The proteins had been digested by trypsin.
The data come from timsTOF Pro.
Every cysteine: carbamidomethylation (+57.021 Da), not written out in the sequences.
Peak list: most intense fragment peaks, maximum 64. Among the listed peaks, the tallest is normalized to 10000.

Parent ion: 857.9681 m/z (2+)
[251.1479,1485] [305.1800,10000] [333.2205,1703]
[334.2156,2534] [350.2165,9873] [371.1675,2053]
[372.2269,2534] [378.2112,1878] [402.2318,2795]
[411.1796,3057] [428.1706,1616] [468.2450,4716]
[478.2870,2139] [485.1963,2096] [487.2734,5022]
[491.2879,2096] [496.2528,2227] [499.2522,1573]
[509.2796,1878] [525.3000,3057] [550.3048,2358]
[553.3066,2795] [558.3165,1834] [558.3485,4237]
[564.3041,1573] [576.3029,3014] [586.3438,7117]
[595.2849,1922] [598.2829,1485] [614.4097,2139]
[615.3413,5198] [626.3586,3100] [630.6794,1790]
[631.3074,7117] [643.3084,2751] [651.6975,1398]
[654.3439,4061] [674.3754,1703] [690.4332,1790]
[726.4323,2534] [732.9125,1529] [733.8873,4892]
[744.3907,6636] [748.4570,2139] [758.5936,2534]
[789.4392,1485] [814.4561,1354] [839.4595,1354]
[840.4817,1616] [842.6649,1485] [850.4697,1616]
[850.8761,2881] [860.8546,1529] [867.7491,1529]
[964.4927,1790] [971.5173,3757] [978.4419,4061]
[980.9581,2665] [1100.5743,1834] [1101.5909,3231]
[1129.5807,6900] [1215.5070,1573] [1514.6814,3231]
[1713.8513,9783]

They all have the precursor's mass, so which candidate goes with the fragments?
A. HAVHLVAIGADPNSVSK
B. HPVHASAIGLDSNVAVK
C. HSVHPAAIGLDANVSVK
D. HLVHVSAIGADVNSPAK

Candidate D, HLVHVSAIGADVNSPAK.

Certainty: confident
Annotation:
m/z 251.1479: b2
m/z 350.2165: b3
m/z 402.2318: y4
m/z 487.2734: b4
m/z 499.2522: y5-NH3
m/z 558.3485: a5
m/z 586.3438: b5
m/z 615.3413: y6
m/z 789.4392: y16^2
m/z 971.5173: y10
m/z 1100.5743: b11
m/z 1129.5807: y12